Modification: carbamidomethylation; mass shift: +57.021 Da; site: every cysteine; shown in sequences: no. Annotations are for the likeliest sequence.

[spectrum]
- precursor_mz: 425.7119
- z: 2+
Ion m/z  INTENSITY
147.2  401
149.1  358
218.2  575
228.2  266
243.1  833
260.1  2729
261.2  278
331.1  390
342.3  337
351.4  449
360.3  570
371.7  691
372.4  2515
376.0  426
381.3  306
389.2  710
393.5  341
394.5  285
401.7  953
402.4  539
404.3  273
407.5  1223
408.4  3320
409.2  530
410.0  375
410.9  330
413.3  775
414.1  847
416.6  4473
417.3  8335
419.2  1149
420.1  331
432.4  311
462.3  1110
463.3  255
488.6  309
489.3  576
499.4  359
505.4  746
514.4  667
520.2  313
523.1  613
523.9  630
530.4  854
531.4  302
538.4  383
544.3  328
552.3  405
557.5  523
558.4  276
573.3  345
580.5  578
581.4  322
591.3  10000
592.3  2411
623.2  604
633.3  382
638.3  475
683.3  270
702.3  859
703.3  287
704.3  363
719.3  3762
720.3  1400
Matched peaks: 147.2 [y1+] | 218.2 [y2+] | 243.1 [b2-NH3+] | 260.1 [b2+] | 389.2 [b3+] | 416.6 [parent-H2O++] | 462.3 [y4+] | 463.3 [y4+ isotope] | 520.2 [b4+] | 573.3 [y5-H2O+] | 591.3 [y5+] | 592.3 [y5+ isotope] | 633.3 [b5+] | 702.3 [y6-NH3+] | 703.3 [y6-NH3+ isotope] | 704.3 [b6+] | 719.3 [y6+] | 720.3 [y6+ isotope]
First choice: MQEMIAK
Assignment confidence: 85%
Other candidates: MQEMLAK (prob. 15%)
PTMs: none; Formula: C35H63N9O11S2; Mass error: +0.5 ppm; Bond coverage: 6 of 6

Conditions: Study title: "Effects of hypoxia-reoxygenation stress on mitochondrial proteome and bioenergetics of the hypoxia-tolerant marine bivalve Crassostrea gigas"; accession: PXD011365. This sample is of Magallana gigas origin. Sample conditions: material: gill mitochondria; extract: phosphoprotein-enriched mitochondrial proteins. Proteins were proteolysed with trypsin. Fragment masses are of low resolution, good to about 0.5 m/z.